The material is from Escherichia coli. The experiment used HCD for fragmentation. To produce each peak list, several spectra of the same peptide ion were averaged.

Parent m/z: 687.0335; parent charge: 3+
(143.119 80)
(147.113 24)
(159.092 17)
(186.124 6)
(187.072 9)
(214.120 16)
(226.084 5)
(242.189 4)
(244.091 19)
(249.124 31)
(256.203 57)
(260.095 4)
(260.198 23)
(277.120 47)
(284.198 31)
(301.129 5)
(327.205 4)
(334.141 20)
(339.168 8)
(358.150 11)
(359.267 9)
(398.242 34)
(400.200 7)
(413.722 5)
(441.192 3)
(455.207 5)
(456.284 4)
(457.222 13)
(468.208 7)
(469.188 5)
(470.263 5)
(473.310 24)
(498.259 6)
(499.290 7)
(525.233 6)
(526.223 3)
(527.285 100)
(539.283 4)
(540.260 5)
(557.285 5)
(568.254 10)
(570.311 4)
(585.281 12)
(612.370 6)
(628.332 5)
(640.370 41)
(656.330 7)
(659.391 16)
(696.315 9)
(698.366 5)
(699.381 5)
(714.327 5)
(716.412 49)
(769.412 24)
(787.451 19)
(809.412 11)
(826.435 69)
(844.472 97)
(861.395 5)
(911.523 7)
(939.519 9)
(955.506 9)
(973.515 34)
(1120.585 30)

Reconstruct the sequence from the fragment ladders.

The precursor at m/z 687.0335 with charge 3+ has a neutral mass of 2058.079 Da.

y series, C-terminal residue first, counted from water plus a proton (19.018):
y1 147.113: +128.095 = K
y2 260.198: +113.085 = L/I
y3 359.267: +99.069 = V
y4 473.310: +114.043 = N
y5 659.391: +186.081 = W
y6 716.412: +57.021 = G
y7 787.451: +71.039 = A
y8 844.472: +57.021 = G
y9 973.515: +129.043 = E
y10 1120.585: +147.070 = F
MH+ - last y ion: 938.50 = residues left unassigned

Take a proton (1.007) as the start and read the b series from the N-terminus:
b? 284.198: +283.191 = residues left unassigned
b? 398.242: +114.044 = N
b? 527.285: +129.043 = E
b? 640.370: +113.085 = L/I
b? 769.412: +129.042 = E
b? 826.435: +57.023 = G
b? 939.519: +113.084 = L/I

That gives <gap 283.191>NELEGLFEGAGWNVLK; these steps do not settle the rest. Any L could be I.

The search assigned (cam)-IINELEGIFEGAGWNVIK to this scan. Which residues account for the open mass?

The gap of 283.191 is (cam)-II, calculated 283.190.
The whole peptide comes to 2058.079 Da, against 2058.079 measured.

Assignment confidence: 99%
What each peak is:
  147.11 y1
  260.20 y2
  359.27 y3
  473.31 y4
  659.39 y5
  716.41 y6
  787.45 y7
  844.47 y8
  973.52 y9
  1120.59 y10
  284.20 b2
  398.24 b3
  527.29 b4
  640.37 b5
  769.41 b6
  826.44 b7
  939.52 b8
  242.19 y2-H2O
  456.28 y4-NH3
  699.38 y6-NH3
  955.51 y9-H2O
  809.41 b7-NH3
  143.12 a1
  256.20 a2
  499.29 a4
  612.37 a5
  911.52 a8
  186.12 internal NV-CO
  187.07 internal EG
  214.12 internal NV
  226.08 internal NE-H2O
  244.09 internal NE
  249.12 internal FE-CO
  277.12 internal FE
  301.13 internal WN
  327.21 internal NVI
  334.14 internal FEG
  358.15 internal GWN
  400.20 internal WNV
  457.22 internal GWNV
  470.26 internal INEL
  159.09 W immonium